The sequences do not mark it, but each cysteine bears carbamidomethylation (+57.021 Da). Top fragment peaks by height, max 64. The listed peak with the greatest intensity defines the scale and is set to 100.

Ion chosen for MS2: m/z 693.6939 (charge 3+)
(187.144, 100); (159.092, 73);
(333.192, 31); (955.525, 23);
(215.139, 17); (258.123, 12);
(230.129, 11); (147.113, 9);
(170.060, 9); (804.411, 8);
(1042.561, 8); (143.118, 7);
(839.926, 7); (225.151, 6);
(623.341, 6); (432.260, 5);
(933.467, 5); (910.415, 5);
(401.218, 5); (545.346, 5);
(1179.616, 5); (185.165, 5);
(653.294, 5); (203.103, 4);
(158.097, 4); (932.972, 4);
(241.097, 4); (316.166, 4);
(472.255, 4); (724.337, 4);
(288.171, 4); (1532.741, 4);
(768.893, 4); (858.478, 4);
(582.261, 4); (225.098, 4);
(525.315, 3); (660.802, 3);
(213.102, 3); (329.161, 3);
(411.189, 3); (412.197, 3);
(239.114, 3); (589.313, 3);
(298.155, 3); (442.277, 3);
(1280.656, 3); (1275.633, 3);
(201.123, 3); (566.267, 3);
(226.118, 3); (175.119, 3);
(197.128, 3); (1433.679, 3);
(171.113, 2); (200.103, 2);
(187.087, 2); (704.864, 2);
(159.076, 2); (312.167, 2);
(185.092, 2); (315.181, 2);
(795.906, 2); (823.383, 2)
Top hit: TIWAAGAGATHSPPTDLVWK
Estimated confidence: 0.99
Elemental formula: C96H143N25O27
Mass error: +0.6 ppm
Intensity explained: 77%
Cleavages seen: 14 of 19
Protein: Prelamin-A/C (LMNA, P02545)
Protein positions: 496-515
Species: Homo sapiens
Precursor neutral mass: 2078.060 Da
Specificity: one end was not made by the enzyme
Order not fixed by the main ion series: T1-I2, G6-A7, G8-A9, P14-D16
Ion assignments: y1 147.11; Imm-W 159.09; int(SP) 185.09; a2 187.14; b2-H2O 197.13; int(AAG) 200.10; b2 215.14; int(HS) 225.10; int(WA-CO) 230.13; int(TH) 239.11; int(WA) 258.12; y2-H2O 315.18; y2-NH3 316.17; int(WAA) 329.16; y2 333.19; b3 401.22; int(PPTD) 411.19; y3 432.26; b4 472.26; y4 545.35; int(PPTDLV) 623.34; y13++ 704.86; y15++ 768.89; y16-NH3++ 795.91; y16++ 804.41; y17++ 839.93; y7 858.48; y18++ 932.97; y18++ 13C 933.47; y8 955.53; y9 1042.56; y10 1179.62; y11 1280.66

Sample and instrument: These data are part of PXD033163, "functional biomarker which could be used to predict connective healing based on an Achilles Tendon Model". Sample organism: Homo sapiens. Sample conditions: material: Achilles tendon biopsy; clinical group: acute Achilles tendon rupture; method: C18 nanoLC, Q Exactive HF, data-dependent HCD. Digestion enzyme: trypsin. Fragmentation was carried out by HCD.